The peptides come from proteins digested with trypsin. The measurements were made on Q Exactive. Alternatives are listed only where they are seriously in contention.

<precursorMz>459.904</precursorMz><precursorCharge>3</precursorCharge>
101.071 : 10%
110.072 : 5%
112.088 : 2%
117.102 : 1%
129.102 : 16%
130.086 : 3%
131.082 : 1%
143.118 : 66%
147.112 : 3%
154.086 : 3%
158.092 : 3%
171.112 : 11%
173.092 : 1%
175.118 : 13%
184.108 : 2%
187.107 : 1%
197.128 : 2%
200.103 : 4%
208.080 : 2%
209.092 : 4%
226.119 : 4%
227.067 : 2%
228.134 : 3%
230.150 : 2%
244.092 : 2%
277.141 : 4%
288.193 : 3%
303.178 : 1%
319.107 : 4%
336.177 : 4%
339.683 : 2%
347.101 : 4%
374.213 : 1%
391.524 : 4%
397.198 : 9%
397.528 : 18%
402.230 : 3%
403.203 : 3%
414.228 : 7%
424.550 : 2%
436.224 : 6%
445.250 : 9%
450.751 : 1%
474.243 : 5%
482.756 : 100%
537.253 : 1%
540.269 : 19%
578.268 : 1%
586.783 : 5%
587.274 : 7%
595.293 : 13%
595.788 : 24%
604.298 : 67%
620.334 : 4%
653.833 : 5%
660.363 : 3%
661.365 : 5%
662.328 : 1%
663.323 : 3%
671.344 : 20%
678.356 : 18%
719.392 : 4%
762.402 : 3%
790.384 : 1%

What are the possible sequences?
AVQDHRPEAAGAR
Conf.: firm, 99%

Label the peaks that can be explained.
y9++ at 482.756, y11++ at 604.298, a2 at 143.118, y11-NH3++ at 595.788, y7 at 671.344, y10++ at 540.269, y11-H2O++ at 595.293, y1 at 175.118, b2 at 171.112, immonium Q at 101.071, y5 at 445.250, y8++ at 414.228, y12+++ at 436.224, y9-NH3++ at 474.243, y12++ at 653.833, immonium H at 110.072, AAG internal at 200.103, y7++ at 336.177, y11+++ at 403.203, y1-NH3 at 158.092, VQ internal at 228.134, QD internal at 244.092, immonium R-NH3 at 112.088, QDHR internal at 537.253, y3 at 303.178, y4 at 374.213